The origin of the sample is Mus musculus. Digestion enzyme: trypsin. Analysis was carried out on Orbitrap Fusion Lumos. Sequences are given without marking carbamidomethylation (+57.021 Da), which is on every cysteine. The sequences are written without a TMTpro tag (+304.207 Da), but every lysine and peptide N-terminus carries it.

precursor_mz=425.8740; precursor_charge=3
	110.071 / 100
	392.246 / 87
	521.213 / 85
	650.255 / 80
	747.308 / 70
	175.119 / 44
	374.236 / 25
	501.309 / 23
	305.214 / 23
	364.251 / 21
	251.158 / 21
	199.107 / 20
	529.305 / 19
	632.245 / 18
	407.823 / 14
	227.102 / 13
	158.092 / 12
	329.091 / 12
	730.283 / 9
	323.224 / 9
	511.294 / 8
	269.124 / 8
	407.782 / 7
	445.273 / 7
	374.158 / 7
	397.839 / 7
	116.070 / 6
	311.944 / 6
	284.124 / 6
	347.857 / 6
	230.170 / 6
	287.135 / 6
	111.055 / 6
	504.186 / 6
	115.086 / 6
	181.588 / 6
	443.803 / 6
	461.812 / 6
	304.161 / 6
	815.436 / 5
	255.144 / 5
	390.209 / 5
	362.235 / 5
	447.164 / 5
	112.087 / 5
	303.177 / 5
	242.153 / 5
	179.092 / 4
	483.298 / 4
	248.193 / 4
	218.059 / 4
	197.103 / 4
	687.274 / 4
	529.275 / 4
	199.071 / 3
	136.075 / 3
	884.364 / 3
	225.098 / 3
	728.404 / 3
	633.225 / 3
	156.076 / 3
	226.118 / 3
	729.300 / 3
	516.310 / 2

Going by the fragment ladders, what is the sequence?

The neutral mass of the precursor (m/z 425.8740, 3+) is 1274.600 Da.

The y-ion series, read from the C-terminus, with a start of 19.018 (water plus a proton):
y1 175.119: +156.101 = R
y2 304.161: +129.042 = E
y4 521.213: +217.052 = tentatively C(+57.02) + G, order unknown
y5 650.255: +129.042 = E
y6 747.308: +97.053 = P
y7 884.364: +137.056 = H
The gap from the last y ion to the whole peptide (MH+) is 391.24, which corresponds to S with the terminal +304.21

b fragments, read from the N-terminus, starting with one proton (1.007):
b1 392.246: +391.239 = S with the terminal +304.21
b2 529.305: +137.059 = H

Putting the steps together: SHPE<217.052>ER. This is not a full sequence.

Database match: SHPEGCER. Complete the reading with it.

217.052: GC[Carbamidomethyl], 217.052 by calculation
Whole peptide: calculated 1274.600 Da, measured 1274.600.

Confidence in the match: confident
Peak annotations:
- 175.119: y1
- 304.161: y2
- 521.213: y4
- 650.255: y5
- 747.308: y6
- 374.158: y6++
- 884.364: y7
- 392.246: b1
- 529.305: b2
- 158.092: y1-NH3
- 287.135: y2-NH3
- 447.164: y3-NH3
- 504.186: y4-NH3
- 632.245: y5-H2O
- 633.225: y5-NH3
- 729.300: y6-H2O
- 730.283: y6-NH3
- 511.294: b2-H2O
- 364.251: a1
- 501.309: a2
- 199.107: PE-CO internal
- 218.059: GC internal
- 227.102: PE internal
- 284.124: PEG internal
- 110.071: H immonium
- 112.087: R-NH3 immonium
- 305.214: intact tag